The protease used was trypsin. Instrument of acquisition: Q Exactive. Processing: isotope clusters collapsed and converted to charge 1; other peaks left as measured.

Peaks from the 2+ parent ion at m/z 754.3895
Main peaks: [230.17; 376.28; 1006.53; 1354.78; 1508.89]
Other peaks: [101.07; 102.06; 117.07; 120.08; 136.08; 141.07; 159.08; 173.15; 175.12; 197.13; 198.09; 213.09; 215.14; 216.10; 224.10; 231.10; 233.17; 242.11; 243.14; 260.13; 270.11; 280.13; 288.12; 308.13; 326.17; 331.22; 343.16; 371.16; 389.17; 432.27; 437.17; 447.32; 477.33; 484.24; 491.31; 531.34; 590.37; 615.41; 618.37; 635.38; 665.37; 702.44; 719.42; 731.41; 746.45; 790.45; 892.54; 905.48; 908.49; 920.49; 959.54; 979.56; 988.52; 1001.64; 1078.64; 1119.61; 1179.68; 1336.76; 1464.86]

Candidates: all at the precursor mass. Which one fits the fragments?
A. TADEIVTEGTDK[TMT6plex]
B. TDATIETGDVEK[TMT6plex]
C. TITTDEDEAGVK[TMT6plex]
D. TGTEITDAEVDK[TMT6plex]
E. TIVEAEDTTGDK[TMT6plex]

Answer: D

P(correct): 99%
Fragment matches: {"y1": 376.28, "whole tag": 230.17, "y7": 1006.53, "y5": 790.45, "b4-H2O": 371.16, "y2": 491.31, "y6": 905.48, "b3-H2O": 242.11, "y3": 590.37, "y4": 719.42, "b4": 389.17, "b2": 159.08, "b3": 260.13, "y8": 1119.61, "b5-H2O": 484.24, "GTE-H2O internal": 270.11, "GTE internal": 288.12, "E immonium": 102.06, "y7-H2O": 988.52, "b2-H2O": 141.07}